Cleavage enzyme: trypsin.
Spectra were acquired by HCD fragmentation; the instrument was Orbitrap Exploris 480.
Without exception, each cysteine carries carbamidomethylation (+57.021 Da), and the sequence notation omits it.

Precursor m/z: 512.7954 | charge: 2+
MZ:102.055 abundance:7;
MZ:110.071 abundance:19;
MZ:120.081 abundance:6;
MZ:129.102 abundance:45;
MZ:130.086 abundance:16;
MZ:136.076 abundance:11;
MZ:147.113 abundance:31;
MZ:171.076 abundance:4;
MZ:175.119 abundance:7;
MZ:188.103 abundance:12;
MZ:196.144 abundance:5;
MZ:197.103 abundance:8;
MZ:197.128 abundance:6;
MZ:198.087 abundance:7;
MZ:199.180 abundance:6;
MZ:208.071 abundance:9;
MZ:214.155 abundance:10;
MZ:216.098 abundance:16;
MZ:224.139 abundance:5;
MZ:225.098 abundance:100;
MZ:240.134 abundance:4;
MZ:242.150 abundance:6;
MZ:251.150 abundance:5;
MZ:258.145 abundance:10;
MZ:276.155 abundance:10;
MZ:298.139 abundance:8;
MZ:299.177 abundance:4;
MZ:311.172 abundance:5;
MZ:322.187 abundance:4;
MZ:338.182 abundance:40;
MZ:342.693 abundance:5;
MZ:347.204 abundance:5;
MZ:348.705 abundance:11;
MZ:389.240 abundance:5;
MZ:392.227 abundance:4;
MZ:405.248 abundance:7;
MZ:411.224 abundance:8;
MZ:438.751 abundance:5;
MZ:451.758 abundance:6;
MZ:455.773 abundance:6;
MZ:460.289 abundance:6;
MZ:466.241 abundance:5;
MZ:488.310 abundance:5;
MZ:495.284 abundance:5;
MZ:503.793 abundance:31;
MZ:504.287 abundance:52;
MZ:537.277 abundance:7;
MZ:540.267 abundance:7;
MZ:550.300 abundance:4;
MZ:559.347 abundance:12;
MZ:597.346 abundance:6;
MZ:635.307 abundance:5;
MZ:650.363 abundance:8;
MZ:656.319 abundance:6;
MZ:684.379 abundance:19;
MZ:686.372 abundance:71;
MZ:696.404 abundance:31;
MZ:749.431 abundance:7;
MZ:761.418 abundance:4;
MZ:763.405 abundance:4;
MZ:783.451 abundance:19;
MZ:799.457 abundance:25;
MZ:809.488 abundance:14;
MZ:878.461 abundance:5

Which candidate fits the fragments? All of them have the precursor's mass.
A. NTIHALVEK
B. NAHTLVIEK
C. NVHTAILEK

Option: A; peptide: NTIHALVEK.

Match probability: 0.99
Annotated peaks: 129.102: y1-H2O | 696.404: y6 | 503.793: p-H2O²⁺ | 147.113: y1 | 110.071: H immonium | 216.098: b2 | 130.086: y1-NH3 | 809.488: y7 | 559.347: y5 | 188.103: a2 | 348.705: y6²⁺ | 258.145: y2-H2O | 276.155: y2 | 650.363: b6 | 405.248: y7²⁺ | 102.055: E immonium | 198.087: b2-H2O | 749.431: b7 | 537.277: b5 | 455.773: y8²⁺ | 488.310: y4 | 466.241: b4 | 311.172: b3-H2O | 322.187: IHA internal
Probable co-eluting peptide: QLVSHLTAR (2+, m/z 512.80): 175.119: y1 | 242.150: b2 | 347.204: y3 | 460.289: y4 | 597.346: y5 | 684.379: y6 | 783.451: y7